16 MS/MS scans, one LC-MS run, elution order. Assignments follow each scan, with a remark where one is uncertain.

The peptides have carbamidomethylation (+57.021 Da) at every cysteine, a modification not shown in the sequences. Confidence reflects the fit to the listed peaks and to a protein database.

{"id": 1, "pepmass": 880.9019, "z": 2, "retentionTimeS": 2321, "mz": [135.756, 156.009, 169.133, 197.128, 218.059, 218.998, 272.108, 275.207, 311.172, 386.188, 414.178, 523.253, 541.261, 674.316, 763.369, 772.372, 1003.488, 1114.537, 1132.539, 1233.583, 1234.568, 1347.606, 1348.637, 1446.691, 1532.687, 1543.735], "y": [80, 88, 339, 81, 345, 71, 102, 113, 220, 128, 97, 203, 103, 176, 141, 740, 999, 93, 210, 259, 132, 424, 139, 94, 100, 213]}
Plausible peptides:
  GCPVNTEPSGPTCEKK (90%)
Assignments: 1003.488 (y9); 772.372 (y14^2); 1347.606 (y12); 218.059 (b2); 169.133 (int(PV-28)); 1233.583 (y11); 311.172 (int(PVN)); 1543.735 (y14); 1132.539 (y10); 674.316 (y12^2); 763.369 (y14-18^2); 386.188 (a4); 275.207 (y2); 541.261 (int(PVNTE)); 414.178 (b4); 1446.691 (y13); 1114.537 (y10-18); 197.128 (int(PV))

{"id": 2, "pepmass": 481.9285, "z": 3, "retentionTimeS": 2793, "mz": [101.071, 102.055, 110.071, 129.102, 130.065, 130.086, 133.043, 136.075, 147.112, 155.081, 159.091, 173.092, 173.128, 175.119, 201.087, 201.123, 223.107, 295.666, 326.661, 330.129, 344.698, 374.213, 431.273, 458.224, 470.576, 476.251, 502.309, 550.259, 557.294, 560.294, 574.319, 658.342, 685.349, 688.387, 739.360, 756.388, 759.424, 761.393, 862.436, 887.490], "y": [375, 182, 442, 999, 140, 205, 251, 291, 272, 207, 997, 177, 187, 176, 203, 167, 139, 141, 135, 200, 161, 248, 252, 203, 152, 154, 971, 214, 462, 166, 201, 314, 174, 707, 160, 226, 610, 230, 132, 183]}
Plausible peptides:
  KAEEVQAWAQRK (99%)
Assignments: 129.102 (y1-18); 159.091 (imm. W); 502.309 (y4); 688.387 (y5); 759.424 (y6); 557.294 (b5); 101.071 (imm. Q); 658.342 (y11^2); 147.112 (y1); 431.273 (y3); 756.388 (b7); 130.086 (y1-17); 458.224 (b4); 201.087 (int(AE)); 330.129 (int(AEE)); 887.490 (y7); 102.055 (imm. E); 173.092 (int(AE-28)); 685.349 (b6); 344.698 (y5^2); 739.360 (b7-17); 476.251 (parent-17^3)

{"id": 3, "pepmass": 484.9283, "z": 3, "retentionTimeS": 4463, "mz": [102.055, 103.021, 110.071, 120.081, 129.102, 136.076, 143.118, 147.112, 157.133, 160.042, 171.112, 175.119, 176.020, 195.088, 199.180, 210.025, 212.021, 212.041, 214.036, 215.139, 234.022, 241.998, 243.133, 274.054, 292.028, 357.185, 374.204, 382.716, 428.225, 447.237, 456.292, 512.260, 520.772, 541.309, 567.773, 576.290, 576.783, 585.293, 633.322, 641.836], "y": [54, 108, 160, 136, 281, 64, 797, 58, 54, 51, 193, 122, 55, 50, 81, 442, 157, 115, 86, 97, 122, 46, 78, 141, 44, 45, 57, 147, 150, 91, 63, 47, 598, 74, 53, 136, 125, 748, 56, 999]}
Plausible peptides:
  GLLEFEHQRAPR (99%)
Assignments: 641.836 (y10^2); 143.118 (a2); 585.293 (y9^2); 520.772 (y8^2); 171.112 (b2); 110.071 (imm. H); 428.225 (y10^3); 382.716 (y6^2); 120.081 (imm. F); 576.290 (y9-18^2); 576.783 (y9-17^2); 175.119 (y1); 215.139 (int(LE-28)); 447.237 (y7^2); 243.133 (int(LE)); 374.204 (y6-17^2); 633.322 (y10-17^2); 102.055 (imm. E); 512.260 (y8-17^2)

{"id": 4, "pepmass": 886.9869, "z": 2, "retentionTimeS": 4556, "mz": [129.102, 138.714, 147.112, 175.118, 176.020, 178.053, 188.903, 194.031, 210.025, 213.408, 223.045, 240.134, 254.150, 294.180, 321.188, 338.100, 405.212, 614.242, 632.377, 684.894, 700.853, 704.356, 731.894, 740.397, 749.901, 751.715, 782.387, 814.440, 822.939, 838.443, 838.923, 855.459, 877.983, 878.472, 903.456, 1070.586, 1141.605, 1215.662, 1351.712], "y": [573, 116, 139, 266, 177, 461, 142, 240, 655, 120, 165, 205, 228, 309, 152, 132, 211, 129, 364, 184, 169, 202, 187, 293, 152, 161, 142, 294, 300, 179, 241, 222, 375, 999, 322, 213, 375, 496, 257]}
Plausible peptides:
  VSAQEVRKENPLQFK (90%)
Assignments: 878.472 (parent-17^2); 129.102 (y1-18); 877.983 (parent-18^2); 1141.605 (b10); 632.377 (y5); 294.180 (y2); 740.397 (b13^2); 1351.712 (b12); 405.212 (y3-17); 240.134 (b3-18); 731.894 (b13-17^2); 749.901 (y12-17^2); 147.112 (y1)

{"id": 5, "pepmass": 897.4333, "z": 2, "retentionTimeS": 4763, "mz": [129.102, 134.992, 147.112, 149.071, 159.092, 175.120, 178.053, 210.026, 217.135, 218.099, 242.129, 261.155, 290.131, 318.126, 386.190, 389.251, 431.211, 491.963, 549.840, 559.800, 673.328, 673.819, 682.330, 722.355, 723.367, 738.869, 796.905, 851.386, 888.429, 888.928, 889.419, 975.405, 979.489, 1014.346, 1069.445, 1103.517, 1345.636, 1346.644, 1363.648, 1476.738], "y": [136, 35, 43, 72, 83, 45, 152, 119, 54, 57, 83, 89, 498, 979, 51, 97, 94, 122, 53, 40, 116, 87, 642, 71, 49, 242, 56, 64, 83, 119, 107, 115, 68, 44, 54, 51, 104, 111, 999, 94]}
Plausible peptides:
  WMIPSEAKESMDKNK (99%)
Assignments: 1363.648 (y12); 318.126 (b2); 682.330 (y12^2); 290.131 (a2); 738.869 (y13^2); 129.102 (y1-18); 888.928 (parent-17^2); 673.328 (y12-18^2); 1346.644 (y12-18+i); 1345.636 (y12-18); 389.251 (y3); 431.211 (b3); 1476.738 (y13); 261.155 (y2); 673.819 (y12-17^2); 159.092 (imm. W); 888.429 (parent-18^2); 722.355 (y6); 979.489 (y8); 851.386 (y7); 147.112 (y1)

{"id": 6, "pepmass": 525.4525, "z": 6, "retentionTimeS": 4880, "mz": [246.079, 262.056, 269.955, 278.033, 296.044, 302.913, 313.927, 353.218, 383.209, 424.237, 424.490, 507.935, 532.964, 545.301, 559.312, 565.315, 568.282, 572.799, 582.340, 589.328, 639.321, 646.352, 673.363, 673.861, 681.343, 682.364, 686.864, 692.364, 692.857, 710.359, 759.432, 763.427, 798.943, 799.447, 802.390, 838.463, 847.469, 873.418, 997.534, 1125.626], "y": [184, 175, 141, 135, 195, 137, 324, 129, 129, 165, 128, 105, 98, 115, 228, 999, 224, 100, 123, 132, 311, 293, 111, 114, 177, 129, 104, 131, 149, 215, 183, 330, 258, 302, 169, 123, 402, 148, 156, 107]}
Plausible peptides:
  AKPVWYAGRDPAAAPATGNKKTHLTELQR (90%)
Assignments: 565.315 (y15^3); 847.469 (y15^2); 763.427 (y13^2); 799.447 (y14^2+i); 646.352 (y5); 798.943 (y14^2); 759.432 (y6); 997.534 (y8); 692.364 (b13^2); 383.209 (int(PVW)); 582.340 (b5); 838.463 (y15-18^2); 545.301 (y4); 1125.626 (y9); 572.799 (b10^2); 532.964 (y14^3)

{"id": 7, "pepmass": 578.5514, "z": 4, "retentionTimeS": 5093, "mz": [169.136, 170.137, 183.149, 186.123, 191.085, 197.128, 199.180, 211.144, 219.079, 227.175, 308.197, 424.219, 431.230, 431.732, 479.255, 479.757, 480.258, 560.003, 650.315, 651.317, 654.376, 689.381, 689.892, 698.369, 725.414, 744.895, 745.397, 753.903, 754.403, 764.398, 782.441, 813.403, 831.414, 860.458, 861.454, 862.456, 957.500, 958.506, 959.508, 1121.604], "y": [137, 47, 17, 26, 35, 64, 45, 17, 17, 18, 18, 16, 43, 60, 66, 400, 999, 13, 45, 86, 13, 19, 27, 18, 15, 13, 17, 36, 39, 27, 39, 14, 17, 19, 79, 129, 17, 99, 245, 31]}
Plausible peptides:
  SMAEDTINAAVKTHNLKAGPSR (60%)
  something else (40%)
Assignments: 782.441 (y15^2); 191.085 (a2); 689.892 (y13^2); 698.369 (y20^3); 219.079 (b2); 725.414 (y14^2); 654.376 (y12^2)

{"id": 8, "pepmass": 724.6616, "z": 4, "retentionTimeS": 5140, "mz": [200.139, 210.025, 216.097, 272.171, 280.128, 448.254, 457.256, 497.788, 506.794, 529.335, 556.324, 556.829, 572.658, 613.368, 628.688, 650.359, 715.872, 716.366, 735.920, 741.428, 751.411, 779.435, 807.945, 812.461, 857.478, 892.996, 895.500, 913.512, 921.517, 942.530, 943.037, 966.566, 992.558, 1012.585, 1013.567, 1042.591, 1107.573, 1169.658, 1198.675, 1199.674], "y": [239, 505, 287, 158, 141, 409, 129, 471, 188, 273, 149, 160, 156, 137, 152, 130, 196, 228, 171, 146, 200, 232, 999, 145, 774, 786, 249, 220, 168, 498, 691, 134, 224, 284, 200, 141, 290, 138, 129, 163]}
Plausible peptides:
  SQGKVLQATVVAVGSGSKGKGGEIQPVSVK (90%)
Assignments: 807.945 (y17^2); 892.996 (y19^2); 857.478 (y18^2); 943.037 (y20^2+i); 942.530 (y20^2); 497.788 (b10-18^2); 448.254 (b9-18^2); 216.097 (b2); 1012.585 (b10); 529.335 (y5); 895.500 (b9-18); 779.435 (y16^2); 913.512 (b9); 1013.567 (y10); 506.794 (b10^2); 735.920 (y15^2); 1199.674 (y12+i); 556.829 (b11^2+i); 628.688 (y20^3); 556.324 (b11^2); 741.428 (b7); 812.461 (b8); 1042.591 (y22^2); 613.368 (b6); 1198.675 (y12); 457.256 (b9^2)

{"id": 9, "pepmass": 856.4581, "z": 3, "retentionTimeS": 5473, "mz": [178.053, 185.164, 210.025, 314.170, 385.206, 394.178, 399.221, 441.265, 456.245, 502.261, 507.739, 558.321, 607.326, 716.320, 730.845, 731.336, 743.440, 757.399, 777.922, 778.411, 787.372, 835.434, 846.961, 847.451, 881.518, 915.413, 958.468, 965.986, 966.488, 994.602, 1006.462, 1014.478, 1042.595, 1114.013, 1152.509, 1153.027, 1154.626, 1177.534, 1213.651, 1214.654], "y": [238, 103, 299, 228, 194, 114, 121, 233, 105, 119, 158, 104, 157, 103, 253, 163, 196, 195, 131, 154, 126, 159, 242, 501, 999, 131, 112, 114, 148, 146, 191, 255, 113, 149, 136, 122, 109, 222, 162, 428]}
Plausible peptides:
  RAACQEAQVFGNQLIPPNAQVKK (90%)
Assignments: 881.518 (y8); 1014.478 (b9); 730.845 (b13^2); 441.265 (y8^2); 507.739 (b9^2); 994.602 (y9); 915.413 (b8); 787.372 (b14^2); 394.178 (b7^2); 716.320 (b6)

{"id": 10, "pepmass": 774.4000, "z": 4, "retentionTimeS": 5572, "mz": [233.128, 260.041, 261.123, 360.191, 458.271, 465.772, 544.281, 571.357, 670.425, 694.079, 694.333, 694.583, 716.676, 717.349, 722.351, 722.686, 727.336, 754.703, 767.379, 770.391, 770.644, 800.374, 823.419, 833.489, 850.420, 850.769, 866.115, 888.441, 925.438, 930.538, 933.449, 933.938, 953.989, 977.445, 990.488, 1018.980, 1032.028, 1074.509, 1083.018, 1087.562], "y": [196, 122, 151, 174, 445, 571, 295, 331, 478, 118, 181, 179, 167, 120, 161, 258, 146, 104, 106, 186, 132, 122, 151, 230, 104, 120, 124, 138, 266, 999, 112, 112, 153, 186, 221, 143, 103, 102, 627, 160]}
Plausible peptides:
  DTNSKKMNLGVGAYRDDNGKPYVLPSVR (90%)
Assignments: 930.538 (y8); 1083.018 (b20^2); 465.772 (y8^2); 670.425 (y6); 458.271 (y4); 571.357 (y5); 722.686 (b20^3+i); 833.489 (y7); 233.128 (int(PY-28)); 360.191 (int(PYV)); 722.351 (b20^3); 953.989 (y17^2); 261.123 (int(PY)); 1018.980 (b19^2); 933.449 (b17^2); 754.703 (b21^3); 1032.028 (y19^2); 1074.509 (b20-17^2)

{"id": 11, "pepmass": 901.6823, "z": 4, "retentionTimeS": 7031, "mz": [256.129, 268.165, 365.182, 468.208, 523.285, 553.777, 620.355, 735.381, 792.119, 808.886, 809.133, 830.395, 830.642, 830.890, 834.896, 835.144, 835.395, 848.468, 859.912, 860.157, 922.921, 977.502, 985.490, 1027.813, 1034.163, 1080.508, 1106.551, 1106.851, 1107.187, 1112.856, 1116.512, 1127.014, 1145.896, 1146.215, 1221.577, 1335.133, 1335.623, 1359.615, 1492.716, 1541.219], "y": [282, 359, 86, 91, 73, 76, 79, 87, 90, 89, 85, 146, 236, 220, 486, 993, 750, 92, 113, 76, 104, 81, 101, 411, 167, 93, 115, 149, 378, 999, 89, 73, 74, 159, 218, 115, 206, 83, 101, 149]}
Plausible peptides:
  APVPGTPDSLSSGSSRDVQGTDASLDEELDRVKMS (90%)
Assignments: 1112.856 (y32^3); 835.144 (y32^4+i); 835.395 (y32^4+2i); 834.896 (y32^4); 1027.813 (y29^3); 268.165 (b3); 256.129 (int(PGT)); 1221.577 (y10); 1335.623 (y25^2+i); 1541.219 (y29^2); 1106.551 (y9); 1335.133 (y25^2); 1492.716 (y13); 1080.508 (b32^3); 848.468 (y7); 468.208 (int(PGTPD)); 735.381 (b8); 365.182 (y3); 977.502 (y8); 620.355 (y5); 553.777 (y9^2); 1145.896 (y33^3); 523.285 (b6); 1127.014 (b24-17^2)

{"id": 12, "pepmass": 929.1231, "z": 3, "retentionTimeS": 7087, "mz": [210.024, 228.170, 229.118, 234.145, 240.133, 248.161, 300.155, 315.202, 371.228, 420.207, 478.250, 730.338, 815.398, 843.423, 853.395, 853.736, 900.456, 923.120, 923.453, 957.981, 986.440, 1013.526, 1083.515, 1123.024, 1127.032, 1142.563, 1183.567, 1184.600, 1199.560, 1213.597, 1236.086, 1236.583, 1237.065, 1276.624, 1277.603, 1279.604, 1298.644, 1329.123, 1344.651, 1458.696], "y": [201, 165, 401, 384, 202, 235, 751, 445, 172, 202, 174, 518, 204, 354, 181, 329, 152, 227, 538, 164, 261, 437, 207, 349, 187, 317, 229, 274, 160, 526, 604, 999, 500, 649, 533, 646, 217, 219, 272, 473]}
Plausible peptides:
  KVSPESNEDISTTVVYRMESLGEKS (99%)
Assignments: 1236.583 (y22^2+i); 1276.624 (b23^2); 1279.604 (y23^2); 1236.086 (y22^2); 923.453 (parent-17^3); 315.202 (b3); 234.145 (y2); 1123.024 (y20^2); 986.440 (b9); 1183.567 (b21^2); 923.120 (parent-18^3); 1329.123 (y24^2); 1298.644 (y11); 1083.515 (b19^2); 420.207 (y4); 1127.032 (b20^2); 853.395 (b8-18); 228.170 (b2); 957.981 (y17^2); 1199.560 (y10); 900.456 (y16^2)
Looks chimeric with: VEAVNMAEGIIHDTETK, charge 2, m/z 928.96; its peaks: 229.118 (b2); 248.161 (y2); 300.155 (b3); 478.250 (y4); 730.338 (y6); 843.423 (y7); 1013.526 (y9); 1142.563 (y10); 1213.597 (y11); 1344.651 (y12)

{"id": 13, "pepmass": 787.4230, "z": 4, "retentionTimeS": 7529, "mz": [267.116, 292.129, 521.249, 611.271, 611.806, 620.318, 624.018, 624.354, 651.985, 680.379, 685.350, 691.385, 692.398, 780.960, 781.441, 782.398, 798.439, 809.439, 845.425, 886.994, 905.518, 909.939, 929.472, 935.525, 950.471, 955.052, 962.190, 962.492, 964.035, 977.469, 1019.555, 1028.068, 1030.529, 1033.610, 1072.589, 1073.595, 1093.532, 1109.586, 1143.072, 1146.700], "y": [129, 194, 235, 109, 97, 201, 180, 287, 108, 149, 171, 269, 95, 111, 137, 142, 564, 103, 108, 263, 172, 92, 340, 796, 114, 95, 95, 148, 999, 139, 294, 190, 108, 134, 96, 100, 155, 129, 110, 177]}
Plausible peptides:
  GSKSPDLLMYQGPPDTAEIIKTLPQKYR (90%)
Assignments: 964.035 (y17^2); 935.525 (y16^2); 798.439 (b8); 929.472 (b9); 1019.555 (y18-17^2); 624.354 (y16^3+i); 691.385 (y5); 886.994 (y15^2); 292.129 (int(YQ)); 1028.068 (y18^2); 624.018 (y16^3); 1146.700 (y9); 905.518 (y7); 685.350 (b7); 1033.610 (y8); 1109.586 (y19^2); 780.960 (y13^2)

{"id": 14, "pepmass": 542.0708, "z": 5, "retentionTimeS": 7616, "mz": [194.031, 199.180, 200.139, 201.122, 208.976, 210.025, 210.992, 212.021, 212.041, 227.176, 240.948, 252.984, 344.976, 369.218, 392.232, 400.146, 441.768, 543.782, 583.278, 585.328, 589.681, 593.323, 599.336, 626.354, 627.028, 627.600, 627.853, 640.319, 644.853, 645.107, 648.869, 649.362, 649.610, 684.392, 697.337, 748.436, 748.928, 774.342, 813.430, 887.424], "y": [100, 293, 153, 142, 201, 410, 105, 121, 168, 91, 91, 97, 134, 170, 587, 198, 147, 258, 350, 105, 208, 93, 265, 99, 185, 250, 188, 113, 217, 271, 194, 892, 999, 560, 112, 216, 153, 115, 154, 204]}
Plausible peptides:
  IIKDGEQHEDLNEVAKLFNIHED (90%)
Assignments: 583.278 (b10^2); 199.180 (a2); 543.782 (y9^2); 887.424 (y7); 400.146 (y3); 774.342 (y6); 227.176 (b2)

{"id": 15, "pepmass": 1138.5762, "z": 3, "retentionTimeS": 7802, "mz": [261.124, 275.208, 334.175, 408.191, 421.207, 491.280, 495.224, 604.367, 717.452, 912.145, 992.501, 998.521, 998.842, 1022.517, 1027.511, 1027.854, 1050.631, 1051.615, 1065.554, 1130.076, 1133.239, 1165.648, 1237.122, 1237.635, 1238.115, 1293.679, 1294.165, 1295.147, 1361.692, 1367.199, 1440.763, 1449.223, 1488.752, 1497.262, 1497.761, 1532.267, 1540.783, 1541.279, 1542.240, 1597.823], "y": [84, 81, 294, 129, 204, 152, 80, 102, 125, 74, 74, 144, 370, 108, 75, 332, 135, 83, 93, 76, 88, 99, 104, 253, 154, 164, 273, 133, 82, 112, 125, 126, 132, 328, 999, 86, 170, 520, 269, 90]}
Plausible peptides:
  GYISPYFINTSKGQKCEFQDAYVLLSEKK (90%)
Assignments: 1497.761 (y25^2+i); 1541.279 (y26^2+i); 1497.262 (y25^2); 334.175 (b3); 421.207 (b4); 1540.783 (y26^2); 491.280 (y4); 1050.631 (y9); 1488.752 (y25-17^2); 408.191 (int(PYF)); 1440.763 (y12); 717.452 (y6); 1367.199 (y23^2); 1237.122 (y21^2); 604.367 (y5); 1165.648 (y10); 1532.267 (y26-17^2); 275.208 (y2); 495.224 (int(SPYF))

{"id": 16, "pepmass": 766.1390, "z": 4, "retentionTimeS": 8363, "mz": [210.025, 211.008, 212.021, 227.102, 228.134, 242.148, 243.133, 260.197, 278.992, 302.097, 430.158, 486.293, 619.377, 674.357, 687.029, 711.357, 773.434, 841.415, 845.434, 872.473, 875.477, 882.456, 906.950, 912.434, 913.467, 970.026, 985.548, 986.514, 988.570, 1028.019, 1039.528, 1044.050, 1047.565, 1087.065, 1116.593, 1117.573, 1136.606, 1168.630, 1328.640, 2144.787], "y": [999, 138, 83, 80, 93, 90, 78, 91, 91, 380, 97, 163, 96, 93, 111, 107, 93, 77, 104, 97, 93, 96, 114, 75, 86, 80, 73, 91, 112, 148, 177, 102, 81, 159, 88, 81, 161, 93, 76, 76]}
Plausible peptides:
  DADVQNFVSFISKDSIQKSLQMYLER (90%)
Assignments: 302.097 (b3); 1039.528 (y8); 1136.606 (y19^2); 1087.065 (y18^2); 711.357 (y5); 913.467 (y15^2); 970.026 (y16^2)

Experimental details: Species listed for the study: Homo sapiens and Mus musculus. Proteolytic enzyme: trypsin. The instrument used was Q Exactive.